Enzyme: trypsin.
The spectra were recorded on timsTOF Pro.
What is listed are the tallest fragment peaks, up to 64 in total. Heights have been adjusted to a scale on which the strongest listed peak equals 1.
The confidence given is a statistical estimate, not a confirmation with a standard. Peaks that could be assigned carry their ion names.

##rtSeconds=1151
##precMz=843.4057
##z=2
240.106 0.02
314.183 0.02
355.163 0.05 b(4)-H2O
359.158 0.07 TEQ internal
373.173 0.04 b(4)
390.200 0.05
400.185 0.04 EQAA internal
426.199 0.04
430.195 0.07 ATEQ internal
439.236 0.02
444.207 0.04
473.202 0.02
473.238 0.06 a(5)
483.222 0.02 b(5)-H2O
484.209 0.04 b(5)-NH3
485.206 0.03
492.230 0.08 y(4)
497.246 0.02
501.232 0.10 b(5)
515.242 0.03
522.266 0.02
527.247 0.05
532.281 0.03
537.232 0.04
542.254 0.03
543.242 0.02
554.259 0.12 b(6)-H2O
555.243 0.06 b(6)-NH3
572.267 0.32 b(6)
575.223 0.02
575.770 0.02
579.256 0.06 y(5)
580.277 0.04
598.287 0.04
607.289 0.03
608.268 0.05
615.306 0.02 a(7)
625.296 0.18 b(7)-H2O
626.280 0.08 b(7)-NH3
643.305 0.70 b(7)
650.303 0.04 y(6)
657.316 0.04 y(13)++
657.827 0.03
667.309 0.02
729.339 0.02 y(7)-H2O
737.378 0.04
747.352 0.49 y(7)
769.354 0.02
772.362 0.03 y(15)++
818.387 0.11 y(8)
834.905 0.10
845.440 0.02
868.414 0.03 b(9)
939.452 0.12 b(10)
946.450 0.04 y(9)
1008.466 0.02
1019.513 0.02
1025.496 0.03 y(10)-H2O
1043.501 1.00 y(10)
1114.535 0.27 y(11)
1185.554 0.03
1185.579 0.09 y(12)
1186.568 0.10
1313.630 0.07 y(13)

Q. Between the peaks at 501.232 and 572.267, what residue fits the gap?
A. Here the gap is 71.035, a match for alanine (A) with its residue mass of 71.037.

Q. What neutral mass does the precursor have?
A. 1684.797 Da [(m/z − 1.00728) × 2].

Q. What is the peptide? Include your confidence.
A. AATEQAAPQAPASSEEK
Match confidence: 0.99

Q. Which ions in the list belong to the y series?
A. y4, y5, y6, y7, y8, y9, y10, y11, y12, y13 and y15.

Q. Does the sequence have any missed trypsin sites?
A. No.